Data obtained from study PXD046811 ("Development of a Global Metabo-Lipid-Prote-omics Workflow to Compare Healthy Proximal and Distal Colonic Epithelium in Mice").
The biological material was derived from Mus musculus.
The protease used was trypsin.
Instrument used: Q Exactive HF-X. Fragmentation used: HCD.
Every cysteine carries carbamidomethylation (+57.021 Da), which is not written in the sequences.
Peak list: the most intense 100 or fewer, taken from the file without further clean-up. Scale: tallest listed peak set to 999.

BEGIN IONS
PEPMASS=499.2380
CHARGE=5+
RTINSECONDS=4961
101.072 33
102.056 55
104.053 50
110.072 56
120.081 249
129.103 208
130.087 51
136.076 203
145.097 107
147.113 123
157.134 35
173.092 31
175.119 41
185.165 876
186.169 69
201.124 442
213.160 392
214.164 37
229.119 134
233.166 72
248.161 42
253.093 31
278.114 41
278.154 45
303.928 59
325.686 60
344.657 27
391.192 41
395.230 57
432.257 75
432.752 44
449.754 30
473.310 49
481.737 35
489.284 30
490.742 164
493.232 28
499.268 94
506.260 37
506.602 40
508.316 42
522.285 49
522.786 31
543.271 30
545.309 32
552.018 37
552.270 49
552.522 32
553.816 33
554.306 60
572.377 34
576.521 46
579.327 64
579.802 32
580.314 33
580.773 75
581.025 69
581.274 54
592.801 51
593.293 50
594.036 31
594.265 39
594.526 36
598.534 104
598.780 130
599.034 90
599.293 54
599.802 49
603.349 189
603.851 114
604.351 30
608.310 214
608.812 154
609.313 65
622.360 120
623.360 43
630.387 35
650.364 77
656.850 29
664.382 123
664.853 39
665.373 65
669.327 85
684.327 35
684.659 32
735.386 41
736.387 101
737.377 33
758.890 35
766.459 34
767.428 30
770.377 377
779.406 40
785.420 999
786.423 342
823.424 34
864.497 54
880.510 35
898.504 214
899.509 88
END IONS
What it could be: {"TADHQYMEGFKYELEAFKER": 0.99}
Calculated monoisotopic mass: 2491.1478 Da
Precursor mass error: +2.3 ppm
Intensity explained: 14%
Bond coverage: 10 of 19
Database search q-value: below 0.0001
From protein: Hsp90 co-chaperone Cdc37 (Cdc37, Q61081)
Protein positions: 244-263
Fragment ions: 120.081 imm. F, 136.076 imm. Y, 145.097 a2, 650.364 y5, 432.257 y3, 579.327 y4, 325.686 y5^2, 110.072 imm. H, 102.056 imm. E, 592.801 y9^2, 104.053 imm. M, 175.119 y1, 779.406 y6, 506.260 y12^3, 758.890 y12^2, 823.424 y13^2, 101.072 imm. Q, 173.092 b2, 656.850 y10^2